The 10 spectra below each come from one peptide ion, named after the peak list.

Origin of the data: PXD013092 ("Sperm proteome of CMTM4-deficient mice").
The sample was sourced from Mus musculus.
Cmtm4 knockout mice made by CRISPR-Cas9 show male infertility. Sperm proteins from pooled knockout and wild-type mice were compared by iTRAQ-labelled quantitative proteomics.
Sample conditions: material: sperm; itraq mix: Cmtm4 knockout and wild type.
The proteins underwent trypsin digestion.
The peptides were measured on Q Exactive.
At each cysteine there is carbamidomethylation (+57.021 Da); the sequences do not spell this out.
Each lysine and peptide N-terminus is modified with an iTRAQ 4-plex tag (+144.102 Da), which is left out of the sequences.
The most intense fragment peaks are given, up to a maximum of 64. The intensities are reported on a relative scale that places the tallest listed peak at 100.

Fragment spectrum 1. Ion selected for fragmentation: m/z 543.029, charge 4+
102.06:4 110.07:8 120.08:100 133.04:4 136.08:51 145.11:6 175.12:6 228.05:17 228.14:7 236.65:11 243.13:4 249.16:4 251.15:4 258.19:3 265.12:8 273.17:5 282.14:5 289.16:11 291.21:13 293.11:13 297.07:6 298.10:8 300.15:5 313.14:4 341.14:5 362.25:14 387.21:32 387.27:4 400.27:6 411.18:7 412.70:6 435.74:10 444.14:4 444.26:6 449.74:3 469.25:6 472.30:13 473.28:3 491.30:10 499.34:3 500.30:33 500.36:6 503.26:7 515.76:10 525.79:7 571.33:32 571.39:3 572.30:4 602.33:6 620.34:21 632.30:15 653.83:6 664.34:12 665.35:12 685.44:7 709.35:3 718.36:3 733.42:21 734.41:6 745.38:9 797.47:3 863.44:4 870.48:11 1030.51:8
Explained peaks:
291.21: y1+
362.25: y2+
491.30: y3+
620.34: y4+
733.42: y5+
870.48: y6+
435.74: y6++
1030.51: y7+
515.76: y7++
572.30: y8++
653.83: y9++
718.36: y10++
273.17: b1+
387.21: b2+
500.30: b3+
571.33: b4+
863.44: b6+
473.28: y3-H2O+
602.33: y4-H2O+
709.35: y10-H2O++
472.30: a3+
243.13: LE internal
251.15: HL internal
265.12: YE-CO internal
293.11: YE internal
298.10: CH internal
411.18: LCH internal
102.06: immonium E
110.07: immonium H
133.04: immonium C(cam)
136.08: immonium Y
145.11: tag ion
Suggested sequence: QNIAYEYLCHLEEAK
Certainty: 99%
Competing matches: none close
Monoisotopic mass: 2168.0816 Da
Explained intensity: 55%
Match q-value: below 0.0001
Residues whose order the peaks leave open: none

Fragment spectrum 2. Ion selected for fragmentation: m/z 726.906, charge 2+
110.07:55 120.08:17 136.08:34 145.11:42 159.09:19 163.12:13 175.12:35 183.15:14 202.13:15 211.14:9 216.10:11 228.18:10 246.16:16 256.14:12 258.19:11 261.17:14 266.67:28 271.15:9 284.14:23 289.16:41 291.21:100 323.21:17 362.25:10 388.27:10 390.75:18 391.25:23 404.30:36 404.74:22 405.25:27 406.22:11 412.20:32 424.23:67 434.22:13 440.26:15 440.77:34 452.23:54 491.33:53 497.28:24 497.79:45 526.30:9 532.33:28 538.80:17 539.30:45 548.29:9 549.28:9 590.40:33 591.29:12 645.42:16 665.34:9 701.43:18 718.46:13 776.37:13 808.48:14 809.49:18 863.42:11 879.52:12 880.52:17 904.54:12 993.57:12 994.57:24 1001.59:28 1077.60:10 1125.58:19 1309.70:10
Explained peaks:
291.21: y1+
404.30: y2+
491.33: y3+
590.40: y4+
718.46: y5+
904.54: y6+
1001.59: y7+
202.13: b1+
289.16: b2+
452.23: b3+
549.28: b4+
863.42: b6+
701.43: y5-NH3+
271.15: b2-H2O+
434.22: b3-H2O+
261.17: a2+
424.23: a3+
412.20: PWQ internal
136.08: immonium Y
159.09: immonium W
145.11: tag ion
Suggested sequence: GSYPWQVSLK
Certainty: 99%
Competing matches: none close
Monoisotopic mass: 1451.8016 Da
Explained intensity: 45%
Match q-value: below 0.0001
Residues whose order the peaks leave open: none

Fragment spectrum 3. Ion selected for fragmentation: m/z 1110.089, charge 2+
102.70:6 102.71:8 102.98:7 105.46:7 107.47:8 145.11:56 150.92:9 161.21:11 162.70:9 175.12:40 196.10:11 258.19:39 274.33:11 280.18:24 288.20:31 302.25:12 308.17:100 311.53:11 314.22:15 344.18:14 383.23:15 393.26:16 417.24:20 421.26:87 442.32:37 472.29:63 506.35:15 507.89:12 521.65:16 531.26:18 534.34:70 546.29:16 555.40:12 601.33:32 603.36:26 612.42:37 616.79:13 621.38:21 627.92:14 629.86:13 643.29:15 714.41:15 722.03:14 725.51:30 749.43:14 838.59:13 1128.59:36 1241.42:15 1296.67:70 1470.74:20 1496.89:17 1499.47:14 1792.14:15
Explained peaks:
175.12: y1+
288.20: y2+
417.24: y3+
546.29: y4+
1128.59: y10+
1296.67: y12+
1470.74: y14+
308.17: b1+
421.26: b2+
534.34: b3+
621.38: b4+
749.43: b5+
603.36: b4-H2O+
280.18: a1+
393.26: a2+
506.35: a3+
383.23: APLT internal
145.11: tag ion
Suggested sequence: YLLSQSSPAPLTAAEEELR
Certainty: 99%
Competing matches: none close
Monoisotopic mass: 2218.1603 Da
Explained intensity: 53%
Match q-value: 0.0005
Residues whose order the peaks leave open: P8-A9, P10-E15

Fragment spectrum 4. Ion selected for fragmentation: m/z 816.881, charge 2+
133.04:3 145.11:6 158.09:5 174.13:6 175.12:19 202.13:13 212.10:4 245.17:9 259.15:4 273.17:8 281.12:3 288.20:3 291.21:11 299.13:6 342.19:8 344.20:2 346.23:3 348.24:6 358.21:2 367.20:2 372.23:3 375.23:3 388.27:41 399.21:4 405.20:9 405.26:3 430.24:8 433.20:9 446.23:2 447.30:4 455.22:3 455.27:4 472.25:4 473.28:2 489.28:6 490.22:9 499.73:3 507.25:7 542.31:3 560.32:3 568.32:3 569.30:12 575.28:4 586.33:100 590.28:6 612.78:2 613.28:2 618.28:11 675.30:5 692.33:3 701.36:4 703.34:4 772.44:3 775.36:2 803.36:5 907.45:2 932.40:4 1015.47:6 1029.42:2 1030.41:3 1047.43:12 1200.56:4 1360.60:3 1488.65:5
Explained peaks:
175.12: y1+
288.20: y2+
375.23: y3+
489.28: y4+
586.33: y5+
701.36: y6+
1015.47: y9+
1200.56: y11+
1360.60: y12+
202.13: b1+
273.17: b2+
433.20: b3+
490.22: b4+
618.28: b5+
675.30: b6+
803.36: b7+
932.40: b8+
1047.43: b9+
158.09: y1-NH3+
358.21: y3-NH3+
472.25: y4-NH3+
568.32: y5-H2O+
569.30: y5-NH3+
499.73: y9-NH3++
1029.42: b9-H2O+
1030.41: b9-NH3+
174.13: a1+
245.17: a2+
405.20: a3+
590.28: a5+
775.36: a7+
212.10: PN internal
281.12: PNS-H2O internal
299.13: PNS internal
133.04: immonium C(cam)
145.11: tag ion
Suggested sequence: GACGQGQEDPNSLR
Certainty: 99%
Competing matches: none close
Monoisotopic mass: 1631.7444 Da
Explained intensity: 68%
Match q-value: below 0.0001
Residues whose order the peaks leave open: none

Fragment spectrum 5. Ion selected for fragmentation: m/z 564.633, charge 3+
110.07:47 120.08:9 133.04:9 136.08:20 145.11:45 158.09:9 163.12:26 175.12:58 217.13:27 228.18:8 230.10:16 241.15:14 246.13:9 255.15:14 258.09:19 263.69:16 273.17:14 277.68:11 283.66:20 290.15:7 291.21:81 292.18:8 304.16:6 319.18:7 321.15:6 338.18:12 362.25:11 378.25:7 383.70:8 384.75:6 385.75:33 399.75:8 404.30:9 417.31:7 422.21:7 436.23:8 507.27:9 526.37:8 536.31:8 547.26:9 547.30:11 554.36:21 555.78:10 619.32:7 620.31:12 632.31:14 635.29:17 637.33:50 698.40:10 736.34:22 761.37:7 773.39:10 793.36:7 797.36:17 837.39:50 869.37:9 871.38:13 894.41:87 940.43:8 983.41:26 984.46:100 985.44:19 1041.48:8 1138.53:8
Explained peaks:
175.12: y1+
338.18: y2+
637.33: y5+
797.36: y6+
894.41: y7+
1041.48: y8+
1138.53: y9+
417.31: b1+
554.36: b2+
277.68: b2++
399.75: b4++
158.09: y1-NH3+
321.15: y2-NH3+
422.21: y3-NH3+
619.32: y5-H2O+
620.31: y5-NH3+
526.37: a2+
110.07: immonium H
120.08: immonium F
133.04: immonium C(cam)
136.08: immonium Y
145.11: tag ion
Suggested sequence: KHPFPCPTTYR
Certainty: 99%
Competing matches: none close
Monoisotopic mass: 1690.8857 Da
Explained intensity: 39%
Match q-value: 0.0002
Residues whose order the peaks leave open: P7-T9

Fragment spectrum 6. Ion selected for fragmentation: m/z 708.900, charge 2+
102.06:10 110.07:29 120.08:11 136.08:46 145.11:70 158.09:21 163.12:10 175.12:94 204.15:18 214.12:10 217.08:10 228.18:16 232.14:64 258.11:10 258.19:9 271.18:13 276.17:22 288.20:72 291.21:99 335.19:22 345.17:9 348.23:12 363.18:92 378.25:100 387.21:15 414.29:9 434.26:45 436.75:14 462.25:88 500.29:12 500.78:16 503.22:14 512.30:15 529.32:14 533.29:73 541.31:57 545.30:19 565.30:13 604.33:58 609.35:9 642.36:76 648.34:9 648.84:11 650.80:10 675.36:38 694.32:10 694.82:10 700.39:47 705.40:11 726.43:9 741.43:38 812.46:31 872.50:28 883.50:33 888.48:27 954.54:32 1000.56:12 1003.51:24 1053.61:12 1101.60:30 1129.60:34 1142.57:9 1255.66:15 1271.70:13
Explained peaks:
175.12: y1+
288.20: y2+
545.30: y4+
888.48: y7+
1003.51: y8+
258.19: b1+
414.29: b2+
529.32: b3+
872.50: b6+
436.75: b6++
1000.56: b7+
500.78: b7++
1129.60: b8+
565.30: b8++
158.09: y1-NH3+
271.18: y2-NH3+
1142.57: y9-NH3+
512.30: b3-NH3+
726.43: b5-NH3+
1101.60: a8+
700.39: p-NH3++
102.06: immonium E
145.11: tag ion
Suggested sequence: LRDTIEQEIR
Certainty: 99%
Competing matches: none close
Monoisotopic mass: 1415.7854 Da
Explained intensity: 32%
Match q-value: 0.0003
Residues whose order the peaks leave open: T4-E6

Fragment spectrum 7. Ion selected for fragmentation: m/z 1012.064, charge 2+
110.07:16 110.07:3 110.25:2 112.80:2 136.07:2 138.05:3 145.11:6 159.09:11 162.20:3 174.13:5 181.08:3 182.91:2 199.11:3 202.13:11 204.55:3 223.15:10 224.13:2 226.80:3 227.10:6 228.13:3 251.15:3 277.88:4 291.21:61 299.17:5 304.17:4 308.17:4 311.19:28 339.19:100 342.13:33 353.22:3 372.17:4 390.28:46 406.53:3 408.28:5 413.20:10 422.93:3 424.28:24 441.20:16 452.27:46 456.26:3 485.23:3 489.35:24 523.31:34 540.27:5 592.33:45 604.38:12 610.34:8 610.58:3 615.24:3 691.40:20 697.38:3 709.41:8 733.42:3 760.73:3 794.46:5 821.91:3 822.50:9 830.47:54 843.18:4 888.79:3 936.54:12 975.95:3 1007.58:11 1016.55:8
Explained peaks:
291.21: y1+
390.28: y2+
489.35: y3+
604.38: y4+
733.42: y5+
830.47: y6+
1016.55: y7+
202.13: b1+
339.19: b2+
452.27: b3+
523.31: b4+
610.34: b5+
709.41: b6+
822.50: b7+
936.54: b8+
1007.58: b9+
592.33: b5-H2O+
691.40: b6-H2O+
174.13: a1+
311.19: a2+
424.28: a3+
199.11: PE-CO internal
223.15: HI-CO internal
227.10: PE internal
228.13: LN internal
251.15: HI internal
299.17: LNA internal
342.13: PED internal
372.17: NAW internal
441.20: PEDV internal
540.27: PEDVV internal
110.07: immonium H
159.09: immonium W
145.11: tag ion
Suggested sequence: GHIASVLNAWPEDVVK
Certainty: 99%
Competing matches: none close
Monoisotopic mass: 2022.1142 Da
Explained intensity: 87%
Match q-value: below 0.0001
Residues whose order the peaks leave open: none

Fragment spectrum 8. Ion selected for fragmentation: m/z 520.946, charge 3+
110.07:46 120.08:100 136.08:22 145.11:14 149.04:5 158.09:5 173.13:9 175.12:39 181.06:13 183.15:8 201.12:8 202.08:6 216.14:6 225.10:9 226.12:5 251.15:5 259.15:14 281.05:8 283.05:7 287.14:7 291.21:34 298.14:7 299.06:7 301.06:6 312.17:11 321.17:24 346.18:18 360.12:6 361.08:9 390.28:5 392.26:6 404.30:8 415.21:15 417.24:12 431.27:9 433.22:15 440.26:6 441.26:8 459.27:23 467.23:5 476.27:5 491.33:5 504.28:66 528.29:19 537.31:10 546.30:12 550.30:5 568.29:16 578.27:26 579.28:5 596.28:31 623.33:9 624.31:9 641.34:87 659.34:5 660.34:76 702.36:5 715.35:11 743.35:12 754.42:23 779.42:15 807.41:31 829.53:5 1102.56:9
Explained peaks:
175.12: y1+
417.24: y3+
504.28: y4+
641.34: y5+
321.17: y5++
754.42: y6+
1102.56: y9+
259.15: b1+
346.18: b2+
459.27: b3+
546.30: b4+
660.34: b5+
807.41: b6+
158.09: y1-NH3+
287.14: y2-NH3+
623.33: y5-H2O+
624.31: y5-NH3+
312.17: y5-H2O++
441.26: b3-H2O+
528.29: b4-H2O+
431.27: a3+
779.42: a6+
173.13: SI-CO internal
201.12: SI internal
202.08: SN internal
225.10: HS internal
251.15: LH internal
467.23: HSLE internal
110.07: immonium H
120.08: immonium F
145.11: tag ion
Suggested sequence: NSISNFLHSLER
Certainty: 99%
Competing matches: none close
Monoisotopic mass: 1559.8178 Da
Explained intensity: 68%
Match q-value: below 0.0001
Residues whose order the peaks leave open: L10-E11

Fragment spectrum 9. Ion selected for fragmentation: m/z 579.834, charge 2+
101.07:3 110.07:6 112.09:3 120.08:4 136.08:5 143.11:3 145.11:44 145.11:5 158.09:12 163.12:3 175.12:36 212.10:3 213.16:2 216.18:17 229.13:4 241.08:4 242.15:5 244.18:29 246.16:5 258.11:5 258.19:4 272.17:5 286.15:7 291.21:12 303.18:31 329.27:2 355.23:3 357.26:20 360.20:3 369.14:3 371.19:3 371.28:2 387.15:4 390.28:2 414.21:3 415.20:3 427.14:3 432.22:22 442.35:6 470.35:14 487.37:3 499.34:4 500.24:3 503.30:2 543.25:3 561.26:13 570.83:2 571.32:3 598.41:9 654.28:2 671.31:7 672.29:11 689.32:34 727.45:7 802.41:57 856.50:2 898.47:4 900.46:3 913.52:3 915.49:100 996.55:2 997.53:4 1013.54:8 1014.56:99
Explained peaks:
175.12: y1+
246.16: y2+
303.18: y3+
432.22: y4+
561.26: y5+
689.32: y6+
802.41: y7+
915.49: y8+
244.18: b1+
357.26: b2+
470.35: b3+
598.41: b4+
727.45: b5+
856.50: b6+
913.52: b7+
158.09: y1-NH3+
229.13: y2-NH3+
286.15: y3-NH3+
414.21: y4-H2O+
415.20: y4-NH3+
543.25: y5-H2O+
671.31: y6-H2O+
672.29: y6-NH3+
898.47: y8-NH3+
216.18: a1+
329.27: a2+
442.35: a3+
570.83: p-H2O++
571.32: p-NH3++
242.15: LQ internal
258.11: QE internal
355.23: LLQ internal
369.14: QEE-H2O internal
371.19: LQE internal
387.15: QEE internal
500.24: LQEE internal
101.07: immonium Q
112.09: immonium R-NH3
145.11: tag ion
Suggested sequence: VLLQEEGAR
Certainty: 99%
Competing matches: none close
Monoisotopic mass: 1157.6526 Da
Explained intensity: 73%
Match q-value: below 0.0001
Residues whose order the peaks leave open: none

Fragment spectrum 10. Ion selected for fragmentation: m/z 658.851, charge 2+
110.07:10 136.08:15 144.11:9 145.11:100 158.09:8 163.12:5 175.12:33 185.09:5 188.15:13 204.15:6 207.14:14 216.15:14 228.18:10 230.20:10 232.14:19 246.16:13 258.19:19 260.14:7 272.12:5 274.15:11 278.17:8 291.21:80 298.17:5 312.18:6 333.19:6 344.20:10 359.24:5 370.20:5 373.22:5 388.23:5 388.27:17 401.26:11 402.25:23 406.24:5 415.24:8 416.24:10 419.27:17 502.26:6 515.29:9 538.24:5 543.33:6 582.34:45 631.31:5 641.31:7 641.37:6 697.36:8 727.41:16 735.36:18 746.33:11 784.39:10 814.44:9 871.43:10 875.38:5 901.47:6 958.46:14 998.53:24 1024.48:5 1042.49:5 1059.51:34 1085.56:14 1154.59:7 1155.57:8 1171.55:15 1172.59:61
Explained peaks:
175.12: y1+
543.33: y5+
727.41: y7+
814.44: y8+
901.47: y9+
998.53: y10+
232.14: b1+
871.43: b8+
1085.56: b10+
158.09: y1-NH3+
204.15: a1+
388.23: a3+
145.11: tag ion
Suggested sequence: SSPSSPSPTLGR
Certainty: 99%
Competing matches: none close
Monoisotopic mass: 1315.6854 Da
Explained intensity: 28%
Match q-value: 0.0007
Residues whose order the peaks leave open: P6-S7, T9-L10
Apparently also in the isolation window: ITSSSDYQK, 2+, precursor 658.85. Ions: y1+ 291.21, b2+ 359.24, y2+ 419.27, y3+ 582.34, y4+ 697.36, b6+ 735.36, y5+ 784.39, y7+ 958.46, y8+ 1059.51